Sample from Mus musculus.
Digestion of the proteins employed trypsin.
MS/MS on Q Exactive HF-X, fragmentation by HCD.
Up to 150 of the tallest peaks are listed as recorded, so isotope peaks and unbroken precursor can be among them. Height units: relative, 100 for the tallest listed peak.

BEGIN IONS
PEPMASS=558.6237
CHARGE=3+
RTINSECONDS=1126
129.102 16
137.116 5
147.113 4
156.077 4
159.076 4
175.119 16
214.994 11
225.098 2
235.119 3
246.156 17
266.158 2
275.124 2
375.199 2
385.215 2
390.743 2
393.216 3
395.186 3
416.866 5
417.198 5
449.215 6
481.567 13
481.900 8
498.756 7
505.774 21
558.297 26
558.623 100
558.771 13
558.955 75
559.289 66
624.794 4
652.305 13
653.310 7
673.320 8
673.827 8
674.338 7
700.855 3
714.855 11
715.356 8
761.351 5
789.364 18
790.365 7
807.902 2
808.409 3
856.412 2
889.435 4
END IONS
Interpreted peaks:
175.119 y1
246.156 y2
375.199 y3
889.435 y7
393.216 b6^2+
714.855 b11^2+
558.623 parent^3+
558.955 parent^3+ isotope
559.289 parent^3+ 2nd isotope
715.356 b11^2+ isotope
Shortlist:
1. RRTLEEKEQEEAR (90%)
Modifications: none | Formula: C67H116N24O26 | Precursor mass error: +0.0 ppm | Explained intensity: 55% | Cleavages seen: 4 of 12 | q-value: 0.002 | Observed mass: 1672.849 Da